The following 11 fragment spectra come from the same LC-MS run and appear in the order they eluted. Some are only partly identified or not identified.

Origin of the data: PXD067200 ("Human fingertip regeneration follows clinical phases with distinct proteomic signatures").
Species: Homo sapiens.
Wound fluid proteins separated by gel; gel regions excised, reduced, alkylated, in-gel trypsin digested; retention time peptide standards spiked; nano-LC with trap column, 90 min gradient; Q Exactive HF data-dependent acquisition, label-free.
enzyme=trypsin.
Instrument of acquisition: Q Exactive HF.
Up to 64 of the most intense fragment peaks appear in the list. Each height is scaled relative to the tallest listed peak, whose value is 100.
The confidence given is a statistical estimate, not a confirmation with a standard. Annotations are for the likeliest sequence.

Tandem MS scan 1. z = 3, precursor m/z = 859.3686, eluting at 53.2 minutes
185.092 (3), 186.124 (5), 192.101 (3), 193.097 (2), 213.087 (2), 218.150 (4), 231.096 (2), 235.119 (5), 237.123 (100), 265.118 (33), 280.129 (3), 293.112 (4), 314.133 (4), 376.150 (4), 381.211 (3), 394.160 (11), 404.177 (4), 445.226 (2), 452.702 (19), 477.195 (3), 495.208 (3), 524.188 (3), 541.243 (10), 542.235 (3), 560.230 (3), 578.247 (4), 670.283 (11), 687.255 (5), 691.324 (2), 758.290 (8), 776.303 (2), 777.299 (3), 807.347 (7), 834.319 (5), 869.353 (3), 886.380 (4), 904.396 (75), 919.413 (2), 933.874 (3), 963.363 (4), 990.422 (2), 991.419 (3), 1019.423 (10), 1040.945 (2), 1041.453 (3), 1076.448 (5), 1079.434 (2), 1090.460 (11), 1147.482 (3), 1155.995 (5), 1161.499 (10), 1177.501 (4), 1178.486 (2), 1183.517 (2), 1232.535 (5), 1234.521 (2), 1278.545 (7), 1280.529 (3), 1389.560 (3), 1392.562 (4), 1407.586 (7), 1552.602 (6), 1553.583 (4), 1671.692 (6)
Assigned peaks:
218.150,y2
381.211,y3
541.243,y4
670.283,y5
807.347,y6
404.177,y6(2+)
904.396,y7
452.702,y7(2+)
1019.423,y8
1090.460,y9
1161.499,y10
1232.535,y11
1392.562,y12
1552.602,y13
265.118,b2
394.160,b3
495.208,b4
886.380,y7-H2O
1147.482,y19-H2O(2+)
376.150,b3-H2O
477.195,b4-H2O
578.247,b5-H2O
691.324,b6-H2O
237.123,a2
185.092,internal DP-CO
213.087,internal DP
231.096,internal ET
235.119,internal PH
293.112,internal YE
445.226,internal ETTL
524.188,internal PHEC(+57.02)
687.255,internal PHEC(+57.02)Y
758.290,internal PHEC(+57.02)YA
Possible identities:
#1 TYETTLEK(+58.01)C(+57.02)C(+57.02)AAADPHEC(+57.02)YAK	low

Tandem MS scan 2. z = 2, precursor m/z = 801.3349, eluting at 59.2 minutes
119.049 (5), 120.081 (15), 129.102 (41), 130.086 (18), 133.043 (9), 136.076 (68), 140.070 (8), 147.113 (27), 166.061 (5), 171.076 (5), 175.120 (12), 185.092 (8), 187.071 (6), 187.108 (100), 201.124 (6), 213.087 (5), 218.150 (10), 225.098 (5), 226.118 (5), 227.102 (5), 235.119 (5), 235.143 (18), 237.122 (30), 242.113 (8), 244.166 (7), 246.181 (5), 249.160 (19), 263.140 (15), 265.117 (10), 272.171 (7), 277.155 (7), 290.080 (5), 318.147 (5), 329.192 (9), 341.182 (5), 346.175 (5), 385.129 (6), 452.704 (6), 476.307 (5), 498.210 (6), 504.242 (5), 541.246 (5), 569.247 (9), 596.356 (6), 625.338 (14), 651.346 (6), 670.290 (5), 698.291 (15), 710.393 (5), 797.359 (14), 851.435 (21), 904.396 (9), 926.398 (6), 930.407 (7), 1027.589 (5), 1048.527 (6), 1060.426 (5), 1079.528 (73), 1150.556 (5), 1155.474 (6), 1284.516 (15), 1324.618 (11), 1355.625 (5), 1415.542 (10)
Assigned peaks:
187.108,y2
318.147,y3
225.098,b2
385.129,b3
498.210,b4
569.247,b5
698.291,b6
797.359,b7
926.398,b8
1155.474,b10
1284.516,b11
1415.542,b12
133.043,imm(C(cam))
Possible identities:
#1 SHC(+57.02)IAEVENDEMPA	high
Chemical formula: C64H100N18O26S2
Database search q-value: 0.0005
Protein match: Albumin (ALB, P02768)
Organism: Homo sapiens

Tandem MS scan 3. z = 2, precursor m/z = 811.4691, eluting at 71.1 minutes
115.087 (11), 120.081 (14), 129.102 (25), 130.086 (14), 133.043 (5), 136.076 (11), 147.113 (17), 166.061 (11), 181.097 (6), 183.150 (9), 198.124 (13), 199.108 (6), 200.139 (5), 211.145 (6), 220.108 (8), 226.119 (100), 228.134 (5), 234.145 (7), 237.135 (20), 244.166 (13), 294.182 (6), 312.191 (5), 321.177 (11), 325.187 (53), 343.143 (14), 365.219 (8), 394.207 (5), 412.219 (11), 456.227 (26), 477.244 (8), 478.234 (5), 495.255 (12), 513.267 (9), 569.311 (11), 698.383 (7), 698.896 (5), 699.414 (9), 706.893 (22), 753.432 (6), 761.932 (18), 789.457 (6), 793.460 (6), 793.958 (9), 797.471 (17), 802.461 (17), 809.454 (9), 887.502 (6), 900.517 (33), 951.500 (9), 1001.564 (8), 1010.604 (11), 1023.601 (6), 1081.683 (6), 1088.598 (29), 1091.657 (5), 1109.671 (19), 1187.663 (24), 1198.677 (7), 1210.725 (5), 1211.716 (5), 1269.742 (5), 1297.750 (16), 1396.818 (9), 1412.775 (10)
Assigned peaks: none made
Possible identities: unassigned

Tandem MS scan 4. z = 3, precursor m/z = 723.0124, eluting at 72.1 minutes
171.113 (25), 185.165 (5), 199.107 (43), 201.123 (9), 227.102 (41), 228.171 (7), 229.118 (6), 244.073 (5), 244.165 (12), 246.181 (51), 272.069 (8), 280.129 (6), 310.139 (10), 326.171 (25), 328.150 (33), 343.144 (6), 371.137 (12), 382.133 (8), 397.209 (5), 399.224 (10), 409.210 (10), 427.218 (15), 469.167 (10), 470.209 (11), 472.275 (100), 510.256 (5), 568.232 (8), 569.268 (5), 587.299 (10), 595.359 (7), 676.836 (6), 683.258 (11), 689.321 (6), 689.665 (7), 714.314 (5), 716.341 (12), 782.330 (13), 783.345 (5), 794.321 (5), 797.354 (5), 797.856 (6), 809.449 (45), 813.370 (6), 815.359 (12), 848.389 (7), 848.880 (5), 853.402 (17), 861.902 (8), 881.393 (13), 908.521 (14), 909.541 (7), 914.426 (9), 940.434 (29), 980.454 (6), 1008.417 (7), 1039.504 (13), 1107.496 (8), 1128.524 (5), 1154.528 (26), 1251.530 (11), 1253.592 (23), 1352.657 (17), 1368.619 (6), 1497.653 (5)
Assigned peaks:
246.181,y2
472.275,y4
587.299,y5
716.341,y6
853.402,y7
940.434,y8
1039.504,y9
1154.528,y10
1253.592,y11
1352.657,y12
676.836,y12(2+)
199.107,b2
328.150,b3
427.218,b4
815.359,b7
914.426,b8
1128.524,b10
228.171,y2-H2O
861.902,y15-H2O(2+)
310.139,b3-H2O
409.210,b4-H2O
797.354,b7-H2O
171.113,a2
399.224,a4
201.123,internal EV-CO
227.102,internal PE
229.118,internal EV
326.171,internal PEV
382.133,internal HED
469.167,internal SHED
714.314,internal PEVT(+27.99)C(+57.02)V
Possible identities:
#1 TPEVT(+27.99)C(+57.02)VVVDVSHEDPEVK	medium

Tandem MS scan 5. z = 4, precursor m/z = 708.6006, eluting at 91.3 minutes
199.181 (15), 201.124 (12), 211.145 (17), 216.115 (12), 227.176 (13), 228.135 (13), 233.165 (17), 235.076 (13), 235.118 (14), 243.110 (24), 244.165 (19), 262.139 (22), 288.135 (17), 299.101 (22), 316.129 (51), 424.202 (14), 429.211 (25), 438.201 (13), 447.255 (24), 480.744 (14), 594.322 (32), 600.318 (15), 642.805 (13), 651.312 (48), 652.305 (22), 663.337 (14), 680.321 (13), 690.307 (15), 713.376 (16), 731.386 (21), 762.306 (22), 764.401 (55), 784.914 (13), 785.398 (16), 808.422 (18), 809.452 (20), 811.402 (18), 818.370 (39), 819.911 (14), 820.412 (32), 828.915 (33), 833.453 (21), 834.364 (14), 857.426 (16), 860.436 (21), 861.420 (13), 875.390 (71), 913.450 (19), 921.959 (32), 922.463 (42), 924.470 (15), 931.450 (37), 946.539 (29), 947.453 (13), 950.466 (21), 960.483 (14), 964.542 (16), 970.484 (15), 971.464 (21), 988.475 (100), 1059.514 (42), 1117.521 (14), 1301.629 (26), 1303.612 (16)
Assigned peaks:
262.139,y2
447.255,y4
594.322,y5
731.386,y6
860.436,y7
988.475,y8
1059.514,y9
1301.629,y11
651.312,y11(2+)
764.401,y13(2+)
828.915,y14(2+)
921.959,y15(2+)
235.076,b2
922.463,b16(2+)
857.426,b22(3+)
713.376,y6-H2O
970.484,y8-H2O
642.805,y11-NH3(2+)
819.911,y14-H2O(2+)
820.412,y14-NH3(2+)
316.129,b6-NH3(2+)
971.464,b9-H2O
913.450,b16-H2O(2+)
199.181,internal LI-CO
227.176,internal LI
228.135,internal GK(+42.01)
243.110,internal NQ
429.211,internal IWE
Possible identities:
#1 SM(+15.99)GGK(+42.01)EDLIWELLNQAQEHFGKDK	medium
#2 (+42.01)-SM(+15.99)GGKEDLIWELLNQAQEHFGKDK	very low

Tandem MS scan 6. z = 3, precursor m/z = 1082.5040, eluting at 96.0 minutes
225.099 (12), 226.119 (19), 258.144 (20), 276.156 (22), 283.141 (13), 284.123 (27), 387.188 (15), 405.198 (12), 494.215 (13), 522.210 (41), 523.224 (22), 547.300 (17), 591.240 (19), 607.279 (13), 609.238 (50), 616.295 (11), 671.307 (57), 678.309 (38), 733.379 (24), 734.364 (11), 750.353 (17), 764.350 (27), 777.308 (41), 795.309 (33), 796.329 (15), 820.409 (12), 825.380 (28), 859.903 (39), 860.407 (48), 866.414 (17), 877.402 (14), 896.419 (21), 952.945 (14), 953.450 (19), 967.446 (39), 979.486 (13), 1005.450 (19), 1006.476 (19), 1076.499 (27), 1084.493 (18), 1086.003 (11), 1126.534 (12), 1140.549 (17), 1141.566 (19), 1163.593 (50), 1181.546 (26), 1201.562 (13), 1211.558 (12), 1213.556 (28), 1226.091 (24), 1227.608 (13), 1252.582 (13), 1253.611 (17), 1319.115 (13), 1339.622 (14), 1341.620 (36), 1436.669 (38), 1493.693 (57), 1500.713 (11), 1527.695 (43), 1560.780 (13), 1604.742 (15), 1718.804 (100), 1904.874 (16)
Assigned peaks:
276.156,y2
405.198,y3
678.309,y5
825.380,y6
896.419,y7
967.446,y8
1181.546,y10
1252.582,y11
1339.622,y12
1436.669,y13
1493.693,y14
1718.804,y16
859.903,y16(2+)
1904.874,y17
952.945,y17(2+)
1226.091,y22(2+)
1319.115,y23(2+)
522.210,b4
609.238,b5
795.309,b6
1005.450,b8
1076.499,b9
1213.556,b10
607.279,b10(2+)
1341.620,b11
671.307,b11(2+)
1527.695,b12
764.350,b12(2+)
258.144,y2-H2O
387.188,y3-H2O
1604.742,y15-NH3
591.240,b5-H2O
777.308,b6-H2O
494.215,a4
225.099,internal HS
226.119,internal PQ
283.141,internal PQG
547.300,internal PIAHQ
733.379,internal PIAHQW
860.407,y16(2+) isotope
953.450,y17(2+) isotope
Possible identities:
#1 (+26.02)-DGWHSWPIAHQWPQGPSAVDAAFSWEEK	fairly high
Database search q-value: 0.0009
Protein match: Hemopexin (HPX, P02790)
Organism: Homo sapiens

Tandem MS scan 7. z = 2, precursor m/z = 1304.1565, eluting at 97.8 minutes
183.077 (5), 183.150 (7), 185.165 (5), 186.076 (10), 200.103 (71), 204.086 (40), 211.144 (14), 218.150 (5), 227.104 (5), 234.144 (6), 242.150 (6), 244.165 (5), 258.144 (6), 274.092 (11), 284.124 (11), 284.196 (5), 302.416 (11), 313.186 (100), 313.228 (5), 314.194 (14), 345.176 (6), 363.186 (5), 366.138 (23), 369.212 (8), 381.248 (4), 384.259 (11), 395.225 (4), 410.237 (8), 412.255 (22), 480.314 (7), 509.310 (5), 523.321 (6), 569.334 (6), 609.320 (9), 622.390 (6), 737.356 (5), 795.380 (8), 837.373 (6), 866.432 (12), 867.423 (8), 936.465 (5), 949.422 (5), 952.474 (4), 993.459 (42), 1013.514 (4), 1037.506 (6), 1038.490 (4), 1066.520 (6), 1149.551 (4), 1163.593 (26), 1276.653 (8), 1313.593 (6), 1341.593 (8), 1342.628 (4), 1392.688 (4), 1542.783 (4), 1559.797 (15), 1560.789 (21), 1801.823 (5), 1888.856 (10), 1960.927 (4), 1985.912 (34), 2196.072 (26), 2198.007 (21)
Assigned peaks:
218.150,y2
837.373,y8
1313.593,y12
1888.856,y17
1985.912,y18
993.459,y18(2+)
200.103,b2
313.186,b3
412.255,b4
509.310,b5
622.390,b6
183.077,b2-NH3
395.225,b4-NH3
384.259,a4
183.150,internal PL-CO
211.144,internal PL
242.150,internal QL
345.176,internal TVSG
Possible identities:
#1 AQLVPLPPS(+27.99)TYVEFTVSGTDC(+57.02)VAK	very low
#2 AQLVPLPPST(+27.99)YVEFTVSGTDC(+57.02)VAK	very low

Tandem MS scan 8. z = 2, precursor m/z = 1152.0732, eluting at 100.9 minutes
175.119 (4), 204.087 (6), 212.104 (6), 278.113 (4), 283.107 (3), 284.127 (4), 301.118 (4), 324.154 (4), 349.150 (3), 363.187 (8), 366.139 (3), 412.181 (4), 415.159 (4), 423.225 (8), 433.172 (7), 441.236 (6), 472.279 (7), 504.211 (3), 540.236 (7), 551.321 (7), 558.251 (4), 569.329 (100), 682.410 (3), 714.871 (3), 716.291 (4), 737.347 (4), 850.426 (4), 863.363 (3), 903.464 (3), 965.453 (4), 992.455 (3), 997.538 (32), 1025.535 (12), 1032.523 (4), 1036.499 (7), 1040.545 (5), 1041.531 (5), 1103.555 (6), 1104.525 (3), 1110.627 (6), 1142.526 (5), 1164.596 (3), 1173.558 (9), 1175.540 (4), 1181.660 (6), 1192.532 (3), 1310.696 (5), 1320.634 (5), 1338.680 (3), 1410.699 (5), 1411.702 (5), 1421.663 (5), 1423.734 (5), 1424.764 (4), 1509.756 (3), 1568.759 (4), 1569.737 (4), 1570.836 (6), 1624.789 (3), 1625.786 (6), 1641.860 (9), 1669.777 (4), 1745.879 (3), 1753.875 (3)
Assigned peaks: none made
Possible identities: unknown

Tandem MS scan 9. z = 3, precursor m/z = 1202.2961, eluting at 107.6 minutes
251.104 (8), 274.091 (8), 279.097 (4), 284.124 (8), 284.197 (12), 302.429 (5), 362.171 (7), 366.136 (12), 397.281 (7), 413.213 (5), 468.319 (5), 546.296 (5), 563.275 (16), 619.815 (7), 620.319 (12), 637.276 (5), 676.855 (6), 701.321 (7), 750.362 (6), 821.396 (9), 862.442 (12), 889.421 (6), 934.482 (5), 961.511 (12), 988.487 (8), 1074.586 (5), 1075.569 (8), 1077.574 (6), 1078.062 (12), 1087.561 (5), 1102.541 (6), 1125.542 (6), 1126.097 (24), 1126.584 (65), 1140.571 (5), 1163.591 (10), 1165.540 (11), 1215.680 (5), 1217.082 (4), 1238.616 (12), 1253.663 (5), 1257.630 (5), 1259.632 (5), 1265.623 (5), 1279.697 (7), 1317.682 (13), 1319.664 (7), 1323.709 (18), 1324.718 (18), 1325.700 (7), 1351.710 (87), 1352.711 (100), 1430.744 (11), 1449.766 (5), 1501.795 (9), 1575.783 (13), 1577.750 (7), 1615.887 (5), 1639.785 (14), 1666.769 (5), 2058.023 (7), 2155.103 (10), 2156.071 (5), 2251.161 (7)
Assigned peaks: none made
Possible identities: no reliable match

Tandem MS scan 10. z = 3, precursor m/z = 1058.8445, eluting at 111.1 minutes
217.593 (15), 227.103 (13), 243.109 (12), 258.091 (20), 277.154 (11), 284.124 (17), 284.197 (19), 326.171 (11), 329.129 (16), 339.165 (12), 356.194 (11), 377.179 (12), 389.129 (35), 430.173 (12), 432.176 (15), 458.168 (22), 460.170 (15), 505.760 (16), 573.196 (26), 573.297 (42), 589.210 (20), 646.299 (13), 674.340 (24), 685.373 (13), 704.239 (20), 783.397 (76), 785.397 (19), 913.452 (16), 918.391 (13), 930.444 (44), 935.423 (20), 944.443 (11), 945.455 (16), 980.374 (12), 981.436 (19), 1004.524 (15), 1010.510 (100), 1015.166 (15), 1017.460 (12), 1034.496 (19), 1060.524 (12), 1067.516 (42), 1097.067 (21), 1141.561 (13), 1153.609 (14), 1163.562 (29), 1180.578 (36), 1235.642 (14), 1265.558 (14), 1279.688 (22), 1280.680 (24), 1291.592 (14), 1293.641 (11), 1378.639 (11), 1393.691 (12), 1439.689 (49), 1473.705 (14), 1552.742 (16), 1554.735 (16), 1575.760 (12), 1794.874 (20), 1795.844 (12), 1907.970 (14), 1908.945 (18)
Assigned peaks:
377.179,y3
573.297,y5
674.340,y6
1280.680,y11
1293.641,y22(2+)
1393.691,y24(2+)
1473.705,y25(2+)
1015.166,y26(3+)
389.129,b3
460.170,b4
589.210,b5
704.239,b6
980.374,b8
1265.558,b11
1378.639,b12
329.129,internal PC(+57.02)A
458.168,internal PC(+57.02)AE
573.196,internal PC(+57.02)AED
Possible identities:
#1 MPC(+57.02)AEDYLSVVLN(+0.98)QLC(+57.02)VLHEKTPVSDR	low
#2 MPC(+57.02)AEDYLSVVLNQ(+0.98)LC(+57.02)VLHEKTPVSDR	very low

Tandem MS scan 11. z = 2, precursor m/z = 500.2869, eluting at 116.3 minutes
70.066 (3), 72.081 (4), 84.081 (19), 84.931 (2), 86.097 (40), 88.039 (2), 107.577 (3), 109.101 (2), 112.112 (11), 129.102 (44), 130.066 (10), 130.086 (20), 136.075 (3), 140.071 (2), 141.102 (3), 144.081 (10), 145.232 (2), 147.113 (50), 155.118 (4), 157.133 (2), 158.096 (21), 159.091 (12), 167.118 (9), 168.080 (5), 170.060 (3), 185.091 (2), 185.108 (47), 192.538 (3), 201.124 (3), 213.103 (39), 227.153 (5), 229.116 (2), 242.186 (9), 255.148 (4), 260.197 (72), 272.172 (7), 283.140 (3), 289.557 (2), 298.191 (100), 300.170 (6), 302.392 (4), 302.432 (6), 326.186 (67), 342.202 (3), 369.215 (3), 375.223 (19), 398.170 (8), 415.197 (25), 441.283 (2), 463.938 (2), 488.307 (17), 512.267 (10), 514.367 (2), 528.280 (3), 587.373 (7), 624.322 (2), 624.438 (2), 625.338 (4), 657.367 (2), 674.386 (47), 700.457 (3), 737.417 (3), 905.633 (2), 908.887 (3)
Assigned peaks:
147.113,y1
260.197,y2
375.223,y3
488.307,y4
674.386,y5
326.186,b2
512.267,b3
129.102,y1-H2O
130.086,y1-NH3
242.186,y2-H2O
112.112,a1
298.191,a2
201.124,internal LD-CO
229.116,internal LD
300.170,internal WL
342.202,internal LDL
415.197,internal WLD
528.280,internal WLDL
84.081,imm(K-NH3)
86.097,imm(L/I)
88.039,imm(D)
159.091,imm(W)
Possible identities:
#1 (+26.02)-LWWLDLK	fairly high
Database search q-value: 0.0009
Protein match: Hemopexin (HPX, P02790)
Organism: Homo sapiens